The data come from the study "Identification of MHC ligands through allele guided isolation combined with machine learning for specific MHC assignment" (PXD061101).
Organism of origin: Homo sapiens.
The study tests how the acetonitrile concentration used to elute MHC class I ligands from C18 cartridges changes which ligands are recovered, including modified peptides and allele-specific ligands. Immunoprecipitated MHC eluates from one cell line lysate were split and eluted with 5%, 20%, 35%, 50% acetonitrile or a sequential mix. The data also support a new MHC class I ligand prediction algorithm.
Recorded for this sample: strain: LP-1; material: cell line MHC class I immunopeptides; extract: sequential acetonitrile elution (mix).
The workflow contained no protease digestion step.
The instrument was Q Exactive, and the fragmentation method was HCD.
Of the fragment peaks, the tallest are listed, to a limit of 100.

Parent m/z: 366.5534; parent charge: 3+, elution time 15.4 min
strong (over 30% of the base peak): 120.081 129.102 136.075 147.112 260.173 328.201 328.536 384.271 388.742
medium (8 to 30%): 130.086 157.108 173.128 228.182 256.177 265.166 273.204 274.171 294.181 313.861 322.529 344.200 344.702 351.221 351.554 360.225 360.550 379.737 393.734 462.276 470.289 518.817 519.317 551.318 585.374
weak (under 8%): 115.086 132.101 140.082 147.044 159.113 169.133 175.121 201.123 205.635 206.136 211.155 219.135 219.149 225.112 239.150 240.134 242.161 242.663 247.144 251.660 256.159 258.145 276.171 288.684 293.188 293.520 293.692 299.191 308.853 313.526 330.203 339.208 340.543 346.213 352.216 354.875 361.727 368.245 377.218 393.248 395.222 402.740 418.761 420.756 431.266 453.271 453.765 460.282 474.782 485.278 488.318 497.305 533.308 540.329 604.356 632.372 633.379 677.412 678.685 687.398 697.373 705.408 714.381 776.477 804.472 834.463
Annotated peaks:
mz,ion
147.112,y1 +K
294.181,y2 +F
393.248,y3 +V
551.318,y5 +GT
714.381,y6 +Y
256.177,b2 +RV
384.271,b3 +K
274.171,b4++ +Y
604.356,b5 +G
705.408,b6 +T
804.472,b7 +V
402.740,b7++
129.102,y1-H2O
130.086,y1-NH3
276.171,y2-H2O
533.308,y5-H2O
239.150,b2-NH3
120.081,b2-NH3++
265.166,b4-H2O++
687.398,b6-H2O
344.200,b6-H2O++
393.734,b7-H2O++
228.182,a2
677.412,a6
776.477,a7
360.550,p-H2O+++
240.134,internal GTV-H2O
258.145,internal GTV
136.075,immonium Y
Suggested sequence: RVKYGTVFK
Assignment confidence: 99%
Not ruled out: nothing close
Modified residues: none; Precursor mass error: -0.9 ppm; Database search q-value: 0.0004; From protein: Paired amphipathic helix protein Sin3a (SIN3A, Q96ST3); Species: Homo sapiens; Neutral mass: 1096.638 Da; Residues the ladder does not order: R1-V2